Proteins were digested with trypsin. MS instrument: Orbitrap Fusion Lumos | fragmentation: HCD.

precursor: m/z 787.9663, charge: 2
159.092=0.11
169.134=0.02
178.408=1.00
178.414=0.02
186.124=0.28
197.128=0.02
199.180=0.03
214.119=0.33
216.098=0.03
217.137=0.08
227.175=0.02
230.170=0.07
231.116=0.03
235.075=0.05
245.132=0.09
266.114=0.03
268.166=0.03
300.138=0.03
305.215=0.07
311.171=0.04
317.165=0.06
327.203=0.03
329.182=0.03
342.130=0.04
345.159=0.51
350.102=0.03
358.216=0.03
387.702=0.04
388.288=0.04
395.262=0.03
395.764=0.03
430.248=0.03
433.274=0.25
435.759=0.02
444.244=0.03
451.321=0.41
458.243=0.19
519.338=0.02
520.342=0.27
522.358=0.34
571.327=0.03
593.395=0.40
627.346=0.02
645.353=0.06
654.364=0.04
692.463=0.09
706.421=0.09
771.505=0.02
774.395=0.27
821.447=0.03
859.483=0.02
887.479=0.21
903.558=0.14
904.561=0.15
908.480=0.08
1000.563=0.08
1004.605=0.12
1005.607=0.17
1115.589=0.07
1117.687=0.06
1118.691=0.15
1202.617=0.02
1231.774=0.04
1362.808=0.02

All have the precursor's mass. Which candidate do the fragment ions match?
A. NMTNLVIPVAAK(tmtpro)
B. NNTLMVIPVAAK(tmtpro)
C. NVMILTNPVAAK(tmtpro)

Which one? C, NVMILTNPVAAK(tmtpro). Matched b and y ions: 4 for A, 4 for B and 11 for C.

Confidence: secure
Ions assigned: y1 at 451.321; y2 at 522.358; y3 at 593.395; y4 at 692.463; y6 at 903.558; y7 at 1004.605; y8 at 1117.687; b2 at 214.119; b3 at 345.159; b4 at 458.243; b5 at 571.327; b6-H2O at 654.364; a2 at 186.124; a3 at 317.165; a4 at 430.248; PV-CO internal at 169.134; PV internal at 197.128; IL-CO internal at 199.180; TN internal at 216.098; MI-CO internal at 217.137; IL internal at 227.175; VM internal at 231.116; MI internal at 245.132; PVA internal at 268.166; NPV internal at 311.171; LTN internal at 329.182; MIL internal at 358.216; whole tag at 305.215; y6 isotope at 904.561